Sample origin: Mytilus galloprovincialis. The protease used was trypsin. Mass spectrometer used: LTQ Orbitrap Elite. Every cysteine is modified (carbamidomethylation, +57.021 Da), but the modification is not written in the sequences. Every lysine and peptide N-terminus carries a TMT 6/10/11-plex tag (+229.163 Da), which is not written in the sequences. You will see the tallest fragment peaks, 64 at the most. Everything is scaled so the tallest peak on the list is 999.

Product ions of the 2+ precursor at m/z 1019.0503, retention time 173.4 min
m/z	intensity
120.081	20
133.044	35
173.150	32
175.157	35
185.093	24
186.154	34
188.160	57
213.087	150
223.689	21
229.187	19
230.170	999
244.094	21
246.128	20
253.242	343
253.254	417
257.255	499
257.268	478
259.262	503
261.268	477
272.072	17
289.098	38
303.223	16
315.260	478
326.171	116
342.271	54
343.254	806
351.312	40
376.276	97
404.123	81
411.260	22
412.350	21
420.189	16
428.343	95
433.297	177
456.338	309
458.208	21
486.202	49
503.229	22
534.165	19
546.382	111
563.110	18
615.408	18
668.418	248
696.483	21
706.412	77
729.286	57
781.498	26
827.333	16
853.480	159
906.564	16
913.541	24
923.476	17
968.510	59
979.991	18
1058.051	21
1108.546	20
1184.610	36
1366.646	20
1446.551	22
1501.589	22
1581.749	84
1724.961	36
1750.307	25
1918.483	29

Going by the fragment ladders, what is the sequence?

The precursor sits at m/z 1019.0503 with charge 2+, so the neutral mass is 2036.086 Da.

y series, C-terminal end first, starting from the mass of water plus a proton (19.018):
y1 376.276: +357.258 = K(+229.16)
y2 433.297: +57.021 = G
y3 546.382: +113.085 = L/I
y4 706.412: +160.030 = C(+57.02)
y5 853.480: +147.068 = F
y6 968.510: +115.030 = D
y ion 1581.749: +613.239 = residues not identified by this step
From the last y ion to the intact peptide (MH+): 455.34 = possibly L/I + L/I, after taking off the terminal +229.16

b series (read from the N-terminus; start 1.007, a proton):
b1 343.254: +342.247 = L/I with the terminal +229.16
b2 456.338: +113.084 = L/I
b4 668.418: +212.080 = possibly D + P
b5 781.498: +113.080 = L/I
b ion 1184.610: +403.112 = residues not identified by this step

From b 781.498, y 968.510 and the neutral mass: 288.09 = possibly C(+57.02) + Q

What the steps support is LL{212.080}L{288.09}DFCLGK; they leave the rest open. I and L are not distinguished.

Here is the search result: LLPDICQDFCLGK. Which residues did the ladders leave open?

212.080 = PD (calculated 212.080)
288.09 = C[+57.0215]Q (calculated 288.089)
The whole peptide comes to 2036.084 Da, against 2036.086 measured.

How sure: 0.99
Annotated peaks: imm. F = 120.081 | imm. C(cam) = 133.044 | intact tag = 230.170 | a1 = 315.260 | internal-LPD = 326.171 | b1 = 343.254 | y1 = 376.276 | internal-CQD = 404.123 | a2 = 428.343 | y2 = 433.297 | b2 = 456.338 | internal-PDIC = 486.202 | y3 = 546.382 | b4 = 668.418 | y4 = 706.412 | internal-PDICQD = 729.286 | b5 = 781.498 | y5 = 853.480 | y6 = 968.510 | b8 = 1184.610 | y11 = 1581.749